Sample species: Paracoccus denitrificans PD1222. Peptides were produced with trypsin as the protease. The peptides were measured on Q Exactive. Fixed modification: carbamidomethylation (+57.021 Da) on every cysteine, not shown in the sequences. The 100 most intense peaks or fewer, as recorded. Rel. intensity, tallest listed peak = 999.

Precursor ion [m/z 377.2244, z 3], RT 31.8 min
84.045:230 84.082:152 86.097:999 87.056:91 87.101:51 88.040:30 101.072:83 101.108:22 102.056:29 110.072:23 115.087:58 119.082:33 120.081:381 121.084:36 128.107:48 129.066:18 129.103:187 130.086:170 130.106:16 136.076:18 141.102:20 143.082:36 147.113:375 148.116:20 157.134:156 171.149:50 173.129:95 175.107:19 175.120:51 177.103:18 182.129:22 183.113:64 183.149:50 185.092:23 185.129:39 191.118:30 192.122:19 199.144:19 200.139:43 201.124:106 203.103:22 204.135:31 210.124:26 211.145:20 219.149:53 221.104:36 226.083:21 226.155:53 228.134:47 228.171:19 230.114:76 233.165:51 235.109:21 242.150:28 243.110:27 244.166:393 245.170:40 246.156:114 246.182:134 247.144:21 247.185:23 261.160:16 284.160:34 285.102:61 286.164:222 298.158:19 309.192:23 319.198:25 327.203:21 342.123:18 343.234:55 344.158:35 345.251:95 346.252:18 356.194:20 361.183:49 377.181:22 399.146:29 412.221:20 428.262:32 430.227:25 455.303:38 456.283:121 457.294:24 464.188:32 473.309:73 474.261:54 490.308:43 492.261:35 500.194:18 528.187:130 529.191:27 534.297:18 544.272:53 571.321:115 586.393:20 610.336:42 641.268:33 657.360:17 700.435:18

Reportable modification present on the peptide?
No, none to report.

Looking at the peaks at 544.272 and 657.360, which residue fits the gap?
For a gap of 113.088, the match is leucine or isoleucine (L/I), with residue mass 113.084.

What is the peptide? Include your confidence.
{"VTTQNLQVVK": "near certain, 99%"}

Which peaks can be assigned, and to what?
[(84.05, "imm(Q-NH3)"), (84.08, "imm(K-NH3)"), (86.10, "imm(L/I)"), (87.06, "imm(N)"), (87.10, "imm(L/I) isotope"), (101.07, "imm(Q)"), (101.11, "imm(K)"), (129.10, "y(1)-H2O"), (130.09, "y(1)-NH3"), (130.11, "y(1)-H2O isotope"), (147.11, "y(1)"), (148.12, "y(1) isotope"), (173.13, "y(3)++"), (183.11, "b(2)-H2O"), (201.12, "b(2)"), (228.17, "y(2)-H2O"), (246.18, "y(2)"), (247.19, "y(2) isotope"), (284.16, "b(3)-H2O"), (327.20, "int QVV"), (344.16, "int TQN"), (345.25, "y(3)"), (346.25, "y(3) isotope"), (356.19, "int QNL"), (412.22, "b(4)-H2O"), (430.23, "b(4)"), (456.28, "y(4)-NH3"), (473.31, "y(4)"), (544.27, "b(5)"), (586.39, "y(5)"), (657.36, "b(6)"), (700.44, "y(6)")]
Probably co-isolated: M[+15.9949]HGGEIFVPK, 3+, precursor 377.53. Ions: y(2) 244.17, b(2) 285.10, b(3) 342.12, y(3) 343.23, b(4) 399.15, b(5) 528.19, b(6) 641.27